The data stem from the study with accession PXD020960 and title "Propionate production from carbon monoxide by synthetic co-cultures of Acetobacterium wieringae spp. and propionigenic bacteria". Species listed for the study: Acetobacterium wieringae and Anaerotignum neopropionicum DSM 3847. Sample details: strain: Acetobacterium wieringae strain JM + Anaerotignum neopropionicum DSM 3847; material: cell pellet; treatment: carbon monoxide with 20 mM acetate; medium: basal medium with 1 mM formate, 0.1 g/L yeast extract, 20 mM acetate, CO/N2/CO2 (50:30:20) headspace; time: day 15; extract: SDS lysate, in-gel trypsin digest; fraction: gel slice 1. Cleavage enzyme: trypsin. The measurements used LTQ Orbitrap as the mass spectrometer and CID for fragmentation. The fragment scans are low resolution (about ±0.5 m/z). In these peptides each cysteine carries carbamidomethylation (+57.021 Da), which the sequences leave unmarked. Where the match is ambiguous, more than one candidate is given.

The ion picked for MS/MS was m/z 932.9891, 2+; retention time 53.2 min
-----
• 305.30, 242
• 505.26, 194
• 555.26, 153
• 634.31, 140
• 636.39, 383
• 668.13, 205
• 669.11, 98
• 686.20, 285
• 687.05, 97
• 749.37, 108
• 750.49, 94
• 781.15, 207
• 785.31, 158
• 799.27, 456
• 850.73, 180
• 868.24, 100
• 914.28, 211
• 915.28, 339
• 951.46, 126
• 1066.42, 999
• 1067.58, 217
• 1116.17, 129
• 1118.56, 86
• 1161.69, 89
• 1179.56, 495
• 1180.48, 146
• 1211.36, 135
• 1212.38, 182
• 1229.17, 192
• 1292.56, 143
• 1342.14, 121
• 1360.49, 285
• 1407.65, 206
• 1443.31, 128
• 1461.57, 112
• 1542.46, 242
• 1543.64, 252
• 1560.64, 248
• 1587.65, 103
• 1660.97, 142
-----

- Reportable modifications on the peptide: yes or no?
  Modifications to report: none.

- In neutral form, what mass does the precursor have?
  1863.964 Da, from (m/z − 1.00728) × 2.

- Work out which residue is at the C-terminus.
  Lysine, i.e. K.

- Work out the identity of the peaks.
  y(10) at 1066.42 | y(11) at 1179.56 | b(8) at 799.27 | y(6) at 636.39 | b(7) at 686.20 | b(13) at 1360.49 | b(15) at 1560.64 | y(10) M+1 at 1067.58 | b(9) at 914.28 | b(8)-H2O at 781.15 | y(13) at 1407.65 | b(7)-H2O at 668.13 | y(5) at 505.26 | b(6)-H2O at 555.26 | y(11) M+1 at 1180.48 | y(12) at 1292.56 | y(9) at 951.46 | b(14) at 1461.57 | y(7) at 749.37 | b(7)-H2O M+1 at 669.11 | b(7) M+1 at 687.05

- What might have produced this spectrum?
  1. SLADADLIDTTLMTVTGK | very high, 99%

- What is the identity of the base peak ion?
  Peak m/z 1066.42 -> y(10): the last 10 residues (DTTLMTVTGK), charge 1+.